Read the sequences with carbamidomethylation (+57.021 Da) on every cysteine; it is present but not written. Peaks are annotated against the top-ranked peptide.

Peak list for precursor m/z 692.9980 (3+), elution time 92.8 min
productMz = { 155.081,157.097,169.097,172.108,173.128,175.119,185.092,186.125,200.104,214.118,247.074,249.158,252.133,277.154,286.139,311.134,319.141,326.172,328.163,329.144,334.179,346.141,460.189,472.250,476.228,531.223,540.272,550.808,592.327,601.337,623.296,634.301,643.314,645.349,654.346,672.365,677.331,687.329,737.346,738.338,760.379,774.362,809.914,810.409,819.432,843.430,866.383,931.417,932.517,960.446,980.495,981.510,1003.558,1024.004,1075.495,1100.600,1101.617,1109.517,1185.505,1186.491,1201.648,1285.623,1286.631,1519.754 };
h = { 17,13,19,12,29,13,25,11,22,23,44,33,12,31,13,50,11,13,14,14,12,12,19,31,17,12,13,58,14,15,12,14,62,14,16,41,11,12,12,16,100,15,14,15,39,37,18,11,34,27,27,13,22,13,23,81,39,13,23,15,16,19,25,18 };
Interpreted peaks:
319.14,y2 +HY
531.22,y4 +PD
960.45,y8
1075.50,y9 +D
1285.62,y11 +PI
643.31,y11++
737.35,y13++ +GM
200.10,b2 +QA
328.16,b3 +Q
634.30,y11-H2O++
311.13,b3-NH3
774.36,b7-H2O
172.11,a2
687.33,parent-NH3+++
286.14,int(IDG)
326.17,int(PID)
334.18,int(YLG)
1286.63,y11 isotope
Top candidate: QAQYLGMPIDGPFKPDHY
Est. probability: 90%
Not ruled out: none close
Mods: none; Calculated mass: 2075.9775 Da; Error: -2.6 ppm; Share of listed intensity explained: 25%; Cleavages seen: 8 of 17; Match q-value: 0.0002; Source protein: Adenosylhomocysteinase (Ahcy, G3HAN8); Position in protein: 413-430; Observed mass: 2075.972 Da

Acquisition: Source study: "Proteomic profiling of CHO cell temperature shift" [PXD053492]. Sample organism: Cricetulus griseus. Conditions of this sample: strain: CHO-K1 (monoclonal antibody producing); material: cells; medium: SFM-II; treatment: temperature shift to 31 °C. enzyme=trypsin. Mass spectrometer: Orbitrap Eclipse. Fragmentation method: HCD.